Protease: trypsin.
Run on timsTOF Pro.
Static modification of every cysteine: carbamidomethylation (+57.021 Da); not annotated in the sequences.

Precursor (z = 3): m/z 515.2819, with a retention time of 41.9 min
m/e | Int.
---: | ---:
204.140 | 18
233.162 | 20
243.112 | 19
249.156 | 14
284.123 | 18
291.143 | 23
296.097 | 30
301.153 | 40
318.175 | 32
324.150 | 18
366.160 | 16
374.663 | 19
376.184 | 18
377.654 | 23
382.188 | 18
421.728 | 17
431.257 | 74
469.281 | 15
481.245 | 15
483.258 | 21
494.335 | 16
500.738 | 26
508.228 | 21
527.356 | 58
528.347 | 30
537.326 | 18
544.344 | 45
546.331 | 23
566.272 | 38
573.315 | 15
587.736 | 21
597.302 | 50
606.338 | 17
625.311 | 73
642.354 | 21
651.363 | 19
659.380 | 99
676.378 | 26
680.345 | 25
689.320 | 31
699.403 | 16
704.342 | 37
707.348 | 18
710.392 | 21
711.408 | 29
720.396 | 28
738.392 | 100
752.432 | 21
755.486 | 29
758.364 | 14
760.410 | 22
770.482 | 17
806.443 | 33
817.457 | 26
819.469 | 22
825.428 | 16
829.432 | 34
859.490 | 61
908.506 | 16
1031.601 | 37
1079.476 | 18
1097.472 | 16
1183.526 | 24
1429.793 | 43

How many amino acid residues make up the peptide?
It has 13 residues.

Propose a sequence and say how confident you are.
NQRPELFDILNGK (0.99)

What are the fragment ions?
| m/z | ion |
|---|---|
| 243.11 | b2+ |
| 301.15 | y3-NH3+ |
| 318.18 | y3+ |
| 382.19 | b3-NH3+ |
| 431.26 | y4+ |
| 500.74 | b8++ |
| 544.34 | y5+ |
| 573.32 | y10++ |
| 625.31 | b5+ |
| 642.35 | y6-NH3+ |
| 651.36 | y11++ |
| 659.38 | y6+ |
| 710.39 | a6+ |
| 738.39 | b6+ |
| 806.44 | y7+ |
| 1429.79 | y12+ |